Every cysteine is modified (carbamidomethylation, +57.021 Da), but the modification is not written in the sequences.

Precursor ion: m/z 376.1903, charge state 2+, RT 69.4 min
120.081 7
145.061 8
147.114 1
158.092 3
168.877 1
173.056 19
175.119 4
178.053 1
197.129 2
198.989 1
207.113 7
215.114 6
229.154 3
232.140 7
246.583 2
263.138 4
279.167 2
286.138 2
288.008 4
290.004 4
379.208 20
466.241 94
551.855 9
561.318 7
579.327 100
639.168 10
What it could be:
- DGLSFGR	0.99
Calculated monoisotopic mass: 750.3661 Da; Mass error: -0.0 ppm; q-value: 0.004; Species: Homo sapiens; Observed mass: 750.366 Da; Termini: one end was not made by the enzyme
Peak labels: 120.08 (immonium F), 145.06 (a2), 158.09 (y1-NH3), 173.06 (b2), 175.12 (y1), 215.11 (y2-NH3), 232.14 (y2), 286.14 (b3), 379.21 (y3), 466.24 (y4), 561.32 (y5-H2O), 579.33 (y5)

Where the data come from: The sample material stems from Homo sapiens. Experimental condition: clinical group: ovarian cancer metastasis; extract: ECM enrichment, urea solubilization, trypsin digest. Protein digestion was performed with trypsin. The instrument used was Q Exactive.